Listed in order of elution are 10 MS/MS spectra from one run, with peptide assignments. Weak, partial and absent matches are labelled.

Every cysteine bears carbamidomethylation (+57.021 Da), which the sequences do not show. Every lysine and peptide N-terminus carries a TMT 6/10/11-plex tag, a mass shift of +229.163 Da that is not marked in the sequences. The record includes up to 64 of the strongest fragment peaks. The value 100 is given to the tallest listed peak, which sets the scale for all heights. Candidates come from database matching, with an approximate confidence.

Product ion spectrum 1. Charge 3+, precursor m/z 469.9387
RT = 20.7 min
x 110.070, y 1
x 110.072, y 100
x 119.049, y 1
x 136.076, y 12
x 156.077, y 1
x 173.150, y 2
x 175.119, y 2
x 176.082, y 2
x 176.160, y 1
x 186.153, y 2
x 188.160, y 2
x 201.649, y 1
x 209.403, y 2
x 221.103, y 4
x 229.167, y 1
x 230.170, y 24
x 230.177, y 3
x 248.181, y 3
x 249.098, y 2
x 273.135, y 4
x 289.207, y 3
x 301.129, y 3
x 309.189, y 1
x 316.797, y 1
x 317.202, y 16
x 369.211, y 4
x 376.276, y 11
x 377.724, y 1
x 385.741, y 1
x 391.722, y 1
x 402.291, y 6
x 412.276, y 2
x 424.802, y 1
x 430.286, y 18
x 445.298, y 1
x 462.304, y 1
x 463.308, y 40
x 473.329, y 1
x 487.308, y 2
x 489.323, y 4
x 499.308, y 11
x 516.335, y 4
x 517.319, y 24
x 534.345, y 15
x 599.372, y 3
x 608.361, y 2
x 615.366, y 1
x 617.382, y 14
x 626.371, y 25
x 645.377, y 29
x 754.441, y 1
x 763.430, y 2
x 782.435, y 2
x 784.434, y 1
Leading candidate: SISQHYSK, secure
Modifications: only the fixed ones | Precursor mass error: +1.4 ppm | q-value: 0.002 | Species: Homo sapiens | Stretches of unproven order: none
Peak annotations:
imm(H) 110.072
imm(Y) 136.076
cleaved tag 230.170
internal HY-CO 273.135
a1 289.207
internal HY 301.129
b1 317.202
y1 376.276
b5++ 391.722
a2 402.291
b2-H2O 412.276
b2 430.286
y2-H2O 445.298
y2 463.308
a3 489.323
b3-H2O 499.308
b3 517.319
y3-H2O 608.361
a4 617.382
y3 626.371
b4 645.377
a5 754.441
y4 763.430
b5 782.435

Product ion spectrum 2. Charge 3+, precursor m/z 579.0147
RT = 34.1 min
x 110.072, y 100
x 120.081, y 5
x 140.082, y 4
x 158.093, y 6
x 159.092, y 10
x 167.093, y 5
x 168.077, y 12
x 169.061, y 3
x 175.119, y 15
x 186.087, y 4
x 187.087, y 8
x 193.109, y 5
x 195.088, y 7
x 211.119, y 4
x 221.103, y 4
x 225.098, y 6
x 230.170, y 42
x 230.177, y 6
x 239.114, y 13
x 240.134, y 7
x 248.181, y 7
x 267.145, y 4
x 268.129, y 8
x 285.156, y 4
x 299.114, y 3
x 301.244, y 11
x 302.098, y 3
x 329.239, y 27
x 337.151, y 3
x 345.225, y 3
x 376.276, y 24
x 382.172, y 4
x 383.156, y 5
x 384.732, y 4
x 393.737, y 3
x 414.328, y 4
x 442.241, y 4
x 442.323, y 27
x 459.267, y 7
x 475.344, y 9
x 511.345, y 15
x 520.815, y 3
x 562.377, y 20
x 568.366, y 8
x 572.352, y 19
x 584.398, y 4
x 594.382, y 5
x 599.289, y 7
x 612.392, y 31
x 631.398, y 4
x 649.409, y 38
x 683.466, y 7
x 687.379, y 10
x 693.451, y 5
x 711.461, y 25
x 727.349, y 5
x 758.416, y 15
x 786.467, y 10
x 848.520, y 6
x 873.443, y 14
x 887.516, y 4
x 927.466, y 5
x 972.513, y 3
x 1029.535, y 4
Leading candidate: VLS[Dehydrated]TVHTHSSVK, probable
Modifications: dehydration on S3 | Precursor mass error: +1.7 ppm | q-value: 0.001 | Species: Homo sapiens | Stretches of unproven order: none
Peak annotations:
imm(H) 110.072
internal HT-CO 211.119
internal HT-H2O 221.103
internal HS 225.098
cleaved tag 230.170
internal HT 239.114
a1 301.244
b1 329.239
y1 376.276
y5-H2O++ 384.732
y5++ 393.737
a2 414.328
b2 442.323
y2 475.344
b3 511.345
y3 562.377
a4 584.398
b4-H2O 594.382
b4 612.392
y4-H2O 631.398
y4 649.409
a5 683.466
b5-H2O 693.451
b5 711.461
y5 786.467
b6 848.520
y6 887.516

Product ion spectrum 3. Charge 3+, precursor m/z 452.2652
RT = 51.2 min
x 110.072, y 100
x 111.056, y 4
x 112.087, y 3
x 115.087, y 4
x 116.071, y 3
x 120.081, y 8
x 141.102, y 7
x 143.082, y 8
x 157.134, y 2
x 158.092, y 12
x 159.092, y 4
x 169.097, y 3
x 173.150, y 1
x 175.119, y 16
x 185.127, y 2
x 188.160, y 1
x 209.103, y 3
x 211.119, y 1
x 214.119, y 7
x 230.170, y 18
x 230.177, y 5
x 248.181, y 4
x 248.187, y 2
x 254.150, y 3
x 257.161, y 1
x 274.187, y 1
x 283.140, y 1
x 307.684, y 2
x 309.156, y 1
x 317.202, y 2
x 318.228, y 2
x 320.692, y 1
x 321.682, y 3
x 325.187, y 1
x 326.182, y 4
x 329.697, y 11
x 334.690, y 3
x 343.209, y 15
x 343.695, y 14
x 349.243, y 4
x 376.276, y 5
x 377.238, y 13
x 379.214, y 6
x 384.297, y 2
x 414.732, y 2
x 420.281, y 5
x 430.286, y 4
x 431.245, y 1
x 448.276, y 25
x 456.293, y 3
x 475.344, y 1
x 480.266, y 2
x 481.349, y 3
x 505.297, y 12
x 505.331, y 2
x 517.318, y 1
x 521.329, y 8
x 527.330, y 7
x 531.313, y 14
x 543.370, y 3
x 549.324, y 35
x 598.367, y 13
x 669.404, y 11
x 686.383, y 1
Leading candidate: FATHAAALS[Dehydrated]VR, probable
Modifications: dehydration on S9 | Precursor mass error: +1.3 ppm | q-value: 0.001 | Species: Homo sapiens | Stretches of unproven order: none
Peak annotations:
imm(H) 110.072
imm(R-NH3) 112.087
internal AA-CO 115.087
imm(F) 120.081
internal S[Dehydrated]V-CO 141.102
internal AA 143.082
internal AL-CO 157.134
y1-NH3 158.092
internal S[Dehydrated]V 169.097
y1 175.119
internal AL 185.127
internal HA 209.103
internal AAA 214.119
cleaved tag 230.170
internal ALS[Dehydrated] 254.150
y2-NH3 257.161
y2 274.187
internal AALS[Dehydrated] 325.187
y3-NH3 326.182
b4-H2O++ 334.690
y3 343.209
b4++ 343.695
a1 349.243
b1 377.238
b5++ 379.214
b6++ 414.732
a2 420.281
b2 448.276
y4 456.293
a3 521.329
y5 527.330
b3-H2O 531.313
b3 549.324
y6 598.367
y7 669.404
b4 686.383

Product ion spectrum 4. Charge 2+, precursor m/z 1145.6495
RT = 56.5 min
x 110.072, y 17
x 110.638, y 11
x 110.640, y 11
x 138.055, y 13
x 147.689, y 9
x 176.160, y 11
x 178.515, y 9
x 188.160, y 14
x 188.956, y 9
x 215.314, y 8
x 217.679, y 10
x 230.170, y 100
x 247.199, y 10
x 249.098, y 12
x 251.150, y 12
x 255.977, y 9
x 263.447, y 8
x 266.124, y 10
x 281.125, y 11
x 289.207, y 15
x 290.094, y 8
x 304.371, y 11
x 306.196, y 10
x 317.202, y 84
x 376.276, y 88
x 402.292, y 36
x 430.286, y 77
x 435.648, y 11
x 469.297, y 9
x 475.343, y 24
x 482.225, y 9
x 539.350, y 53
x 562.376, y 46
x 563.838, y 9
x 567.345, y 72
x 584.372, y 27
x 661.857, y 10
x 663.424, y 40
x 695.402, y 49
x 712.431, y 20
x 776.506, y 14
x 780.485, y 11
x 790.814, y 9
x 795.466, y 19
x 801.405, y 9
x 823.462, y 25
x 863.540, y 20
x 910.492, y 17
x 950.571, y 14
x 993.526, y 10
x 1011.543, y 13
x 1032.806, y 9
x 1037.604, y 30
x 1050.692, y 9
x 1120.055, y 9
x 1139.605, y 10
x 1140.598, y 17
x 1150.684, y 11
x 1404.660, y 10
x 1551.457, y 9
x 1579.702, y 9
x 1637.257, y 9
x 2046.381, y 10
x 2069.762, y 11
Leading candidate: SLHQQSTQLSSSLTSVK selected as M+1, secure
Modifications: only the fixed ones | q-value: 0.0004 | Species: Homo sapiens | Stretches of unproven order: none
Peak annotations:
imm(H) 110.072
cleaved tag 230.170
internal LH 251.150
internal HQ 266.124
a1 289.207
b1 317.202
y1 376.276
a2 402.292
b2 430.286
y2 475.343
a3 539.350
y3 562.376
b3 567.345
y4 663.424
b4 695.402
y5 776.506
a5 795.466
b5 823.462
y6 863.540
b6 910.492
y7 950.571
b7-H2O 993.526
b7 1011.543
y8 1037.604
b8 1139.605
y9 1150.684

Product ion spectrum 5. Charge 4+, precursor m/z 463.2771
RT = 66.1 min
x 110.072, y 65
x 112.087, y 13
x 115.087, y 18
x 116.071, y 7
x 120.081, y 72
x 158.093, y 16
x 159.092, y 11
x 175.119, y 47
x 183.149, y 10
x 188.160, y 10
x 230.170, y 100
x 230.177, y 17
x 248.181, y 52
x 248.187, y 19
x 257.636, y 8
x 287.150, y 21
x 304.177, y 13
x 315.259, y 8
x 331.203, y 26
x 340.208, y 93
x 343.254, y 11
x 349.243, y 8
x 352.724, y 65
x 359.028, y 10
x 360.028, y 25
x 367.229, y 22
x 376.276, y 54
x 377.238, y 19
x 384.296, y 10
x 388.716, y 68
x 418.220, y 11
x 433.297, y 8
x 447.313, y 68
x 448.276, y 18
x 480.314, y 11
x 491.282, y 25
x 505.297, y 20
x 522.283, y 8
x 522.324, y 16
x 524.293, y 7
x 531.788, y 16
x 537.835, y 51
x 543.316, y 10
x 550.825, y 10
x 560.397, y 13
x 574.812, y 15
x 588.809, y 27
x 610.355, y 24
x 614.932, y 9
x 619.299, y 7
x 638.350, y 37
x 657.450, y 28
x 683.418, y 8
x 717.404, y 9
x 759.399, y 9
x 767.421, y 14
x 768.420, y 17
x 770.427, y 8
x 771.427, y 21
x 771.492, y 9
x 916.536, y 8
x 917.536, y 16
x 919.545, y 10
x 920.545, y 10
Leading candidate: FAGRN[Deamidated]FRNPLAK, secure
Modifications: deamidation on N5 | Precursor mass error: +3.5 ppm | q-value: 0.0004 | Species: Homo sapiens | Stretches of unproven order: F6-R7
Peak annotations:
imm(R-NH3) 112.087
imm(F) 120.081
cleaved tag 230.170
b4++ 331.203
a1 349.243
y1 376.276
b1 377.238
b5++ 388.716
internal FRN 418.220
y2 447.313
b2 448.276
b3 505.297
b7-NH3++ 531.788
y7++ 537.835
y3 560.397
b8-NH3++ 588.809
y4 657.450
b5-NH3 759.399
y5 771.492

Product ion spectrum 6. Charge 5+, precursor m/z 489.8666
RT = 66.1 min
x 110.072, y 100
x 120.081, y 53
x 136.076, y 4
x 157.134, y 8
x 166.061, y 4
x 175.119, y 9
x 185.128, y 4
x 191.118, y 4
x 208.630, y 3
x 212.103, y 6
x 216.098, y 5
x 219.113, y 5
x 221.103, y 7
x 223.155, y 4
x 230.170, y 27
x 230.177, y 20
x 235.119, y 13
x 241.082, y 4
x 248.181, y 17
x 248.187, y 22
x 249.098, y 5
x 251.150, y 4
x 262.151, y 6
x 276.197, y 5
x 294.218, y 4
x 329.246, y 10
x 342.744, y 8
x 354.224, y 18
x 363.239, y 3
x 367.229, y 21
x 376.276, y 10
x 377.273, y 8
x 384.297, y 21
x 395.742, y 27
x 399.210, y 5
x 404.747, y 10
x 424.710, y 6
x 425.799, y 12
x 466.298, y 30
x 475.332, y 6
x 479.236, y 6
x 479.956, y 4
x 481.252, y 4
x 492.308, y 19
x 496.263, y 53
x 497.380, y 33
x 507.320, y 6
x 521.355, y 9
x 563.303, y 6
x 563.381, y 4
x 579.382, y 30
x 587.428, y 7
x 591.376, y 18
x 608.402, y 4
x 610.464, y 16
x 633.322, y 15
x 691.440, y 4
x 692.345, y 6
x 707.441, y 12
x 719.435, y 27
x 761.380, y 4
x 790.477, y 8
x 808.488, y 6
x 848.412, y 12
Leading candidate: HVIQTLSQEFALSQHPHSR selected as M+1, secure
Modifications: only the fixed ones | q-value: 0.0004 | Species: Homo sapiens | Stretches of unproven order: L6-A11
Peak annotations:
imm(H) 110.072
imm(F) 120.081
internal AL-CO 157.134
y1 175.119
internal AL 185.128
internal FA-CO 191.118
internal SQ 216.098
internal FA 219.113
cleaved tag 230.170
internal HP 235.119
y2 262.151
b4++ 354.224
b1 367.229
b5-H2O++ 395.742
y3 399.210
b5++ 404.747
y7++ 424.710
b2 466.298
y4-NH3 479.236
y8++ 481.252
y4 496.263
b3 579.382
y5 633.322
b4 707.441
y6 761.380
b5-H2O 790.477
b5 808.488
y7 848.412

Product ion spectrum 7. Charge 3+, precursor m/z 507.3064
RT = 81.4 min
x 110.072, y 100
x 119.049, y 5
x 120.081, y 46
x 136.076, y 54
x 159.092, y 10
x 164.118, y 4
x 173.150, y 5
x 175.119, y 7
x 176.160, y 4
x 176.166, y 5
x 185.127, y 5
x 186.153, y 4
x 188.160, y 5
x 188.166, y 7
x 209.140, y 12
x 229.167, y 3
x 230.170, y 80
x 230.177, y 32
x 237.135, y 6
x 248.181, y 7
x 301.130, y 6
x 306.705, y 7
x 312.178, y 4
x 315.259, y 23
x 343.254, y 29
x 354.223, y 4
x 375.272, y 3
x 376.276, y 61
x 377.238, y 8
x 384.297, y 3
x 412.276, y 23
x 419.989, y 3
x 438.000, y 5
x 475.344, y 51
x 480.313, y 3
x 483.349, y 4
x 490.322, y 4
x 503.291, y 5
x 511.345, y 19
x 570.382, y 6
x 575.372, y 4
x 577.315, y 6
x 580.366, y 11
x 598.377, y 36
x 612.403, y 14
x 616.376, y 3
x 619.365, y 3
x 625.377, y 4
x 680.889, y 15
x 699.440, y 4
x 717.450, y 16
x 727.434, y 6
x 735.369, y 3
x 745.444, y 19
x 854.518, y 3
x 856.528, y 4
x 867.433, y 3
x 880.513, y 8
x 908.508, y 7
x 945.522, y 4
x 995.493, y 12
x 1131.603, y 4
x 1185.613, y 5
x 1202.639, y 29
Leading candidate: IS[Dehydrated]VSFYHVK, probable
Modifications: dehydration on S2 | Precursor mass error: +0.6 ppm | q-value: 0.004 | Species: Homo sapiens | Stretches of unproven order: none
Peak annotations:
imm(H) 110.072
imm(F) 120.081
imm(Y) 136.076
internal HV-CO 209.140
cleaved tag 230.170
internal HV 237.135
internal YH 301.130
y3++ 306.705
a1 315.259
b1 343.254
y1 376.276
b2 412.276
y2 475.344
a3 483.349
b3 511.345
a4 570.382
b4-H2O 580.366
b4 598.377
y3 612.403
a5 717.450
b5-H2O 727.434
b5 745.444
a6 880.513
b6 908.508

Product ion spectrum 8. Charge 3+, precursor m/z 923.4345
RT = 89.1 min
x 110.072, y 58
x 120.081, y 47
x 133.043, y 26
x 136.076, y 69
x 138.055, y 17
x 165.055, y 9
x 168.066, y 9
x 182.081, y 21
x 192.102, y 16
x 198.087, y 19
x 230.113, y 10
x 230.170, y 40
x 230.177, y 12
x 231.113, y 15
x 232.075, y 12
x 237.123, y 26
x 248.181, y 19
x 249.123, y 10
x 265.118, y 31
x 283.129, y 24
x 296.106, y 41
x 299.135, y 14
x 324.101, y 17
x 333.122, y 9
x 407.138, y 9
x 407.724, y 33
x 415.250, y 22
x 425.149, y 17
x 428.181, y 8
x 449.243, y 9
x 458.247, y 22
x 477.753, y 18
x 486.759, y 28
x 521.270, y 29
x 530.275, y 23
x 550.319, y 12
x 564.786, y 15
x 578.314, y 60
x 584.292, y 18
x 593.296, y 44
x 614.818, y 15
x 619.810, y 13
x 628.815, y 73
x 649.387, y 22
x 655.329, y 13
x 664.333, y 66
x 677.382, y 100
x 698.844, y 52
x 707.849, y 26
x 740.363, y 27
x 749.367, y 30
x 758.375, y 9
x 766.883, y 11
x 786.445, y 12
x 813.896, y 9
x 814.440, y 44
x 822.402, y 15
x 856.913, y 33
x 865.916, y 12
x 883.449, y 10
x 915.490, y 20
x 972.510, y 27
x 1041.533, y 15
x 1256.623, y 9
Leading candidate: GQYVHTGS[Dehydrated]SGAASTQSLFTACYTY, uncertain; alternatively GQYVHTGSS[Dehydrated]GAASTQSLFTACYTY, outside chance
Same sequence; the site is what is uncertain.
Species: Homo sapiens
Peak annotations for the first candidate:
imm(H) 110.072
imm(F) 120.081
imm(C(cam)) 133.043
imm(Y) 136.076
y1 182.081
internal TQ 230.113
cleaved tag 230.170
internal FT-H2O 231.113
internal AC 232.075
internal FT 249.123
y2-H2O 265.118
y2 283.129
internal CY-CO 296.106
internal CY 324.101
internal TAC 333.122
internal CYT-H2O 407.138
b5++ 407.724
b2 415.250
internal CYT 425.149
y3-H2O 428.181
b6-H2O++ 449.243
b6++ 458.247
b7-H2O++ 477.753
b7++ 486.759
b8++ 521.270
a3 550.319
b9++ 564.786
b3 578.314
b10-H2O++ 584.292
b10++ 593.296
b11-H2O++ 619.810
b11++ 628.815
a4 649.387
b12-H2O++ 655.329
b12++ 664.333
b4 677.382
b13-H2O++ 698.844
b13++ 707.849
b14-H2O++ 749.367
b14++ 758.375
a5 786.445
b15-NH3++ 813.896
b5 814.440
b15++ 822.402
b16-H2O++ 856.913
b16++ 865.916
b6 915.490
b7 972.510
b8 1041.533
b11 1256.623

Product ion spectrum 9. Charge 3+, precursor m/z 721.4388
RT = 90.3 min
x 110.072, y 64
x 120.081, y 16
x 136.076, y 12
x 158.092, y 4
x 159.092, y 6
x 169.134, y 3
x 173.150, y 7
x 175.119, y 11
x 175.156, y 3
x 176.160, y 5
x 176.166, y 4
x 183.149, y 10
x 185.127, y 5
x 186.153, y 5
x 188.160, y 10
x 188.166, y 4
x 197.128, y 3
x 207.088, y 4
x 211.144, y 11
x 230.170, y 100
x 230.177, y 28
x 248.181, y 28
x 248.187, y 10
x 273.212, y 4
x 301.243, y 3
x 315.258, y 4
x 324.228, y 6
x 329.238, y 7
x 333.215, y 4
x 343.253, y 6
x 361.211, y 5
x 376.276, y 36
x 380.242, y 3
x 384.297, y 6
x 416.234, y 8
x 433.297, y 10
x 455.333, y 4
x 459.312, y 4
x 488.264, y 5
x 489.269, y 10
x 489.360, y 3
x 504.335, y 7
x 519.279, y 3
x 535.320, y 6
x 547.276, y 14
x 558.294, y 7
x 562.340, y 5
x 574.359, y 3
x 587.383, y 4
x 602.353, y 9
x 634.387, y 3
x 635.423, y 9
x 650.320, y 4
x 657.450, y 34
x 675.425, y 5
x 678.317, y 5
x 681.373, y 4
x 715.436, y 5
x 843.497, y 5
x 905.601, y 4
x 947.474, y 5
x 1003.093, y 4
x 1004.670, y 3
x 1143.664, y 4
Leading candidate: MQLLQSLQEQKK selected as M+1, favoured
Peak annotations:
cleaved tag 230.170
a1 333.215
b1 361.211
y1 376.276
b2 489.269
a3 574.359
b3 602.353
b4 715.436
b5 843.497

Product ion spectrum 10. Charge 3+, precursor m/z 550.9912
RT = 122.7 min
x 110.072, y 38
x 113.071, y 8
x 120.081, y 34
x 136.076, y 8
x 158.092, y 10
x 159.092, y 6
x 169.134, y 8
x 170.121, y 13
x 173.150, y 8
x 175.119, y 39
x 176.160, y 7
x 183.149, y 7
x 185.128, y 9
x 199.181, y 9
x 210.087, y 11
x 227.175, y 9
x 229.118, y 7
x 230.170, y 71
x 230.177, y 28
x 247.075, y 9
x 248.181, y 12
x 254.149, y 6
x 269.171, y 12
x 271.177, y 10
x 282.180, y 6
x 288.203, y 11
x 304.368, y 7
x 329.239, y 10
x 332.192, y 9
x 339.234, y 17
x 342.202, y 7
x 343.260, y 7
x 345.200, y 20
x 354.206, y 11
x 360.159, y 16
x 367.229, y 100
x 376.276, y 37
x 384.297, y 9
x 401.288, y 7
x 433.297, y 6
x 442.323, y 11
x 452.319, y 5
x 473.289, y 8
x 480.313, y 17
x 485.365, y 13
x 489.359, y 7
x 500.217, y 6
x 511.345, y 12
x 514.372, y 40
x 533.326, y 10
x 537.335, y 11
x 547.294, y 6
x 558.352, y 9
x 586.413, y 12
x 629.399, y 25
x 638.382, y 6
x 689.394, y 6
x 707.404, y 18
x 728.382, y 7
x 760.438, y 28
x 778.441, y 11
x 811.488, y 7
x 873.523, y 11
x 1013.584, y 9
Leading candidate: HIGTS[Dehydrated]ALMDLLLR, uncertain; alternatively HIGTS[Dehydrated]AIMDLLLR, uncertain
Mass alone cannot separate the I and L versions.
Peak annotations for the first candidate:
imm(H) 110.072
y1-NH3 158.092
y1 175.119
internal AL 185.128
internal LL-CO 199.181
internal LL 227.175
internal DL 229.118
cleaved tag 230.170
internal MD 247.075
internal S[Dehydrated]AL 254.149
b3++ 269.171
y2-NH3 271.177
y2 288.203
a1 339.234
internal DLL 342.202
b5-H2O++ 345.200
b5++ 354.206
internal LMD 360.159
b1 367.229
y3 401.288
a2 452.319
b2 480.313
y4 514.372
b3 537.335
y5 629.399
b4 638.382
b5-H2O 689.394
b5 707.404
y6 760.438
b6 778.441
y7 873.523
y9 1013.584

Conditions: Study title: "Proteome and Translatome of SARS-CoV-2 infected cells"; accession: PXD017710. Species of origin: Homo sapiens. Sample details: run type: fraction series; material: cells; fraction: 8. Enzyme: trypsin. Recorded with HCD fragmentation (instrument: Q Exactive HF).